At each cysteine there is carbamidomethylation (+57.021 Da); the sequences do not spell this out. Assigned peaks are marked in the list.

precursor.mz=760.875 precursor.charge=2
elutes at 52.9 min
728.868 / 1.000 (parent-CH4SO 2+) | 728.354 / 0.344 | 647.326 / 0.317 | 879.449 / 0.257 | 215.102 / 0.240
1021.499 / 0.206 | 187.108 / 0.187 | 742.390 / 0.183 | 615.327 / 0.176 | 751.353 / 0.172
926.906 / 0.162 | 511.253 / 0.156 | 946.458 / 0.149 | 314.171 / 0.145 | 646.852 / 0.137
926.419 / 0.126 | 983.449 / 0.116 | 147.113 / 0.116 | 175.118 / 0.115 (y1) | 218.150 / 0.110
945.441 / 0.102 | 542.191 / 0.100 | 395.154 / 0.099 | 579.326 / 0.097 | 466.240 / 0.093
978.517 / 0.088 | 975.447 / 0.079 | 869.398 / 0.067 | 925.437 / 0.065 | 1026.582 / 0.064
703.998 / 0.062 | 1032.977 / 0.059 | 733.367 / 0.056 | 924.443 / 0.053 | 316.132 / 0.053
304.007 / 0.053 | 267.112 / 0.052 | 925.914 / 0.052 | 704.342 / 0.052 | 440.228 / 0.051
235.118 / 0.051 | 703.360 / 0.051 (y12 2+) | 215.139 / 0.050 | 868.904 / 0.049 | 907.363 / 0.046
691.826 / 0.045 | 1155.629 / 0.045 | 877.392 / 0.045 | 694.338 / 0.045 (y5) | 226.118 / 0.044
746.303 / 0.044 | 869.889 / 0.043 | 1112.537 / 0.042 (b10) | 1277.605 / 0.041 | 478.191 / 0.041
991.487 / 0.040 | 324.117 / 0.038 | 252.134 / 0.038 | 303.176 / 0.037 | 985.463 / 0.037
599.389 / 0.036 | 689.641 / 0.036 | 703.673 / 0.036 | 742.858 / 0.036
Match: DAIVAELDREM(+15.99)SR [0.60]

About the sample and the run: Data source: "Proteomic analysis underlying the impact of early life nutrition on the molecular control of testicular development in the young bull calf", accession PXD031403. The material is from Bos taurus. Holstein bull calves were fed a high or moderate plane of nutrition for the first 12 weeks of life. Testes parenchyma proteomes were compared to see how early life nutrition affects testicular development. Sample conditions: material: testes parenchyma. Proteolysis was carried out with trypsin. The instrument in this experiment was Q Exactive; ions were fragmented by HCD.